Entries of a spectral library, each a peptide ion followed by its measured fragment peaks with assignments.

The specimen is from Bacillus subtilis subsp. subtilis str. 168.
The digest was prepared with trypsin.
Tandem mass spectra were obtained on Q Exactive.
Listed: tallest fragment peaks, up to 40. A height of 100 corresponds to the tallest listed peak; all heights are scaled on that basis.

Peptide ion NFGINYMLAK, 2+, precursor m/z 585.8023
107.714 6
119.683 5
120.081 100 immonium F
126.427 5
129.102 22 y1-H2O
130.065 22
130.087 13 y1-NH3
142.249 7
147.112 14 y1
158.534 5
172.076 11
175.087 19
189.103 5
207.135 6
210.107 58
213.034 14
217.098 18
218.151 17 y2
234.124 82 a2
245.093 9 b2-NH3
262.119 27 b2
278.113 11 int NY
285.154 8 int GIN
319.137 12 b3
331.233 12 y3
409.154 6 int NYM
453.554 7
520.006 6
739.381 15 y6
852.474 10 y7
909.480 13 y8
1067.539 10
How sure: 99%

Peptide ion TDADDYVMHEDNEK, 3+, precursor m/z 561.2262
104.054 82 immonium M
106.049 44
110.072 7 immonium H
129.067 20
129.103 14 y1-H2O
130.087 8 y1-NH3
136.076 80 immonium Y
145.061 9
145.098 9
147.113 17 y1
159.077 12
171.077 42
175.120 13
187.072 12
189.088 46 a2
199.071 7 b2-H2O
211.727 21
217.083 45 b2
267.118 7
269.112 8
276.101 30
278.099 24
300.145 7
302.099 23 int DAD
417.221 14
418.223 15
437.167 7
516.294 23
517.293 45
634.273 8 y5
640.268 7 y10 2+
679.356 23
680.357 100
697.781 12 y11 2+
771.328 20 y6
842.419 15
843.419 98
902.365 38 y7
1001.429 9 y8
1465.594 17 y12
How sure: 99%

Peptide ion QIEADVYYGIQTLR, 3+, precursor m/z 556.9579
102.055 3 immonium E
119.050 3
120.081 18
136.076 100 immonium Y
143.118 5
159.092 2
175.119 9 y1
182.081 3
197.129 4
199.181 8
214.156 4 a2
221.094 2 int YG
225.124 2 b2-NH3
227.176 13
233.165 2
242.150 2 b2
250.153 2 y4-H2O 2+
271.176 2 y2-NH3
298.104 3 int EAD-H2O
299.137 2
315.143 3
316.113 2 int EAD
329.150 9
330.153 21
330.224 2
354.167 3 b3-NH3
389.252 7 y3
500.286 2 y4-NH3
517.312 19 y4
539.249 4 b5-H2O
540.238 5 b5-NH3
630.392 4 y5
638.307 5
656.323 2 b6
687.417 38 y6
696.390 2
697.393 6
819.393 3 b7
850.482 18 y7
853.486 3
How sure: 99%

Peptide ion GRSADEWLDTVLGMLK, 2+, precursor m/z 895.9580
104.053 8 immonium M
120.081 6
129.102 15 y1-H2O
130.087 9 y1-NH3
136.076 6
147.113 23 y1
159.092 6 immonium W
161.075 4 int GM-CO
169.134 6
173.129 9 int TV-CO
189.069 11 int GM
197.129 4
201.124 5 int TV
215.139 4
260.197 22 y2
272.171 5
302.154 9 int LGM
391.237 5 y3
448.259 16 y4
487.226 14 b5
561.342 8 y5
566.258 4 b10 2+
616.270 6 b6
761.463 6 y7
806.395 5
919.480 4
920.486 5
1030.454 10 b9
1032.567 7
1113.498 5 b10-H2O
1133.605 14
1230.583 9 b11
1329.734 16
1343.664 8 b12
1387.757 13
1400.696 11 b13
1488.806 4
1531.732 8 b14
1644.807 5 b15
1790.915 100 parent
How sure: 99%